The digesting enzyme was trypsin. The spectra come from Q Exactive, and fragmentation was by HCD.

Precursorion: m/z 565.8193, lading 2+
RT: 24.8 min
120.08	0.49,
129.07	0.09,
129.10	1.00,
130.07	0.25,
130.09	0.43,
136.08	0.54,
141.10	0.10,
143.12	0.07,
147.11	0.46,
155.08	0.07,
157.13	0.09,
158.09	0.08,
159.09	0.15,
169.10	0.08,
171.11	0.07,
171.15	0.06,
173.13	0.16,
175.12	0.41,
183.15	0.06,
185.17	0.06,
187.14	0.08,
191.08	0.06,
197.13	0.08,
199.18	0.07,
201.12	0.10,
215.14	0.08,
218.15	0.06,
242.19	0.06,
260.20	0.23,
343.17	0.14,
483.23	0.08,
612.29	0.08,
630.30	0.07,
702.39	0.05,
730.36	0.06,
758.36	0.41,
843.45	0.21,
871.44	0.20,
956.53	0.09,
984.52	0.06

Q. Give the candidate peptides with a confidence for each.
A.
  RADWTQILK, very strong

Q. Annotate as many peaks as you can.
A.
y_1-H2O+: 129.10
y_1-NH3+: 130.09
y_1+: 147.11
imm(W): 159.09
y_2-H2O+: 242.19
y_2+: 260.20
b_3+: 343.17
b_5-H2O+: 612.29
b_5+: 630.30
a_6+: 730.36
b_6+: 758.36
a_7+: 843.45
b_7+: 871.44
a_8+: 956.53
b_8+: 984.52